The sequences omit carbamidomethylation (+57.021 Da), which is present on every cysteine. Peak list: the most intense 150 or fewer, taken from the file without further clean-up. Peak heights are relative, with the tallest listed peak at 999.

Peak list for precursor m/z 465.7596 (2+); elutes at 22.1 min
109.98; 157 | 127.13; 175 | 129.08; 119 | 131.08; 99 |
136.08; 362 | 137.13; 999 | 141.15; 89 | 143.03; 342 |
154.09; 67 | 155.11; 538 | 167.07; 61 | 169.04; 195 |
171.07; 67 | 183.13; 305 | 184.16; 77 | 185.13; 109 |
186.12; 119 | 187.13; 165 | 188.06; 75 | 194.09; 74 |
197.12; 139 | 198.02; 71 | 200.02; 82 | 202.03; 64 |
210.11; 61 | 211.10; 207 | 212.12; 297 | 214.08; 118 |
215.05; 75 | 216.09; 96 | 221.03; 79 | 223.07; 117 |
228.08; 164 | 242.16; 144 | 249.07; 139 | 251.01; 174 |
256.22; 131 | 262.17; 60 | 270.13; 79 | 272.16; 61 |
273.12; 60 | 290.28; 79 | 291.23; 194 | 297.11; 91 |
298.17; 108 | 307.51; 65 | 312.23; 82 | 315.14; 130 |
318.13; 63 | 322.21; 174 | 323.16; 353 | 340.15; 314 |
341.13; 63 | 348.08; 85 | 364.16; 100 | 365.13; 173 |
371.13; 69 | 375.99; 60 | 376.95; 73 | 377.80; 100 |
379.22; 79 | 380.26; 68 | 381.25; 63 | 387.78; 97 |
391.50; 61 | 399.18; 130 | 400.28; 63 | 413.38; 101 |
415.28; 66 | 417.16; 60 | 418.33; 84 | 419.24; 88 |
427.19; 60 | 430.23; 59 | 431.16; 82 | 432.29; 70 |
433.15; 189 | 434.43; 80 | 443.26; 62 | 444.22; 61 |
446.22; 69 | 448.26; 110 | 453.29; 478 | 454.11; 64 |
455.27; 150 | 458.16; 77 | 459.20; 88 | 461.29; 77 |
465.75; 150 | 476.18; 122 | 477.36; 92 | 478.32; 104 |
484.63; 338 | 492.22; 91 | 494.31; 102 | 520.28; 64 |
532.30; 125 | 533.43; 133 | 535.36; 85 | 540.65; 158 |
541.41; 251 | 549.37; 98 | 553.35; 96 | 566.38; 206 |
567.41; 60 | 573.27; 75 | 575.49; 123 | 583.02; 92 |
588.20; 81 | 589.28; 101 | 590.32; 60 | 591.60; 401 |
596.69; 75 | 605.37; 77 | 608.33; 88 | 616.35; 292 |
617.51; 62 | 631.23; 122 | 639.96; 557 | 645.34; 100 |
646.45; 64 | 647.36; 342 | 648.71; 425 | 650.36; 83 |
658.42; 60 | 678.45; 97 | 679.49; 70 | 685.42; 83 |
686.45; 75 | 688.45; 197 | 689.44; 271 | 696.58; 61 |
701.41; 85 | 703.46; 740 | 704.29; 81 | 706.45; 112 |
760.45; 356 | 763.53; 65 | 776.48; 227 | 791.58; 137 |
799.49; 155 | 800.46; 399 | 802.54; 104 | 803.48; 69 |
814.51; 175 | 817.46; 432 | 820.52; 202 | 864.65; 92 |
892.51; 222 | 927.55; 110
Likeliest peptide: LNSYIQGK[+8.0142]
Estimated probability: 99%
Chemical formula: C35[13C]6H67N9[15N]2O13; Calculated mass: 929.5062 Da; Explained intensity: 30%; Bond coverage: 7 of 7; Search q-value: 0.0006; Source protein: Heme-binding protein 2 (HEBP2, Q9Y5Z4); Organism: Homo sapiens; Precursor neutral mass: 929.505 Da
Peak labels: 136.08 = imm. Y, 137.13 = y1-H2O+, 155.11 = y1+, 210.11 = b2-H2O+, 211.10 = b2-NH3+, 212.12 = y2+, 228.08 = b2+, 297.11 = b3-H2O+, 298.17 = b3-NH3+, 315.14 = b3+, 322.21 = y3-H2O+, 323.16 = y3-NH3+, 340.15 = y3+, 453.29 = y4+, 454.11 = y4+ isotope, 461.29 = b4-NH3+, 478.32 = b4+, 573.27 = b5-H2O+, 616.35 = y5+, 617.51 = y5+ isotope, 685.42 = y6-H2O+, 701.41 = b6-H2O+, 703.46 = y6+, 704.29 = y6+ isotope, 776.48 = b7+, 817.46 = y7+

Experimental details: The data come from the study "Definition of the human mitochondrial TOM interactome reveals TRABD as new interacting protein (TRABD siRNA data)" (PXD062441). In terms of species, the sample is from Homo sapiens. Sample conditions: strain: HEK293 Flp-In T-REx; material: whole cell lysate; medium: SILAC DMEM high glucose with 10% dialyzed FBS; time: 72 h after siRNA transfection; silac mix: TRABD siRNA versus non-targeting siRNA. Proteins were cut into peptides with trypsin. Run on Orbitrap Ascend, fragmented with HCD. The fragment scans are low resolution (about ±0.5 m/z).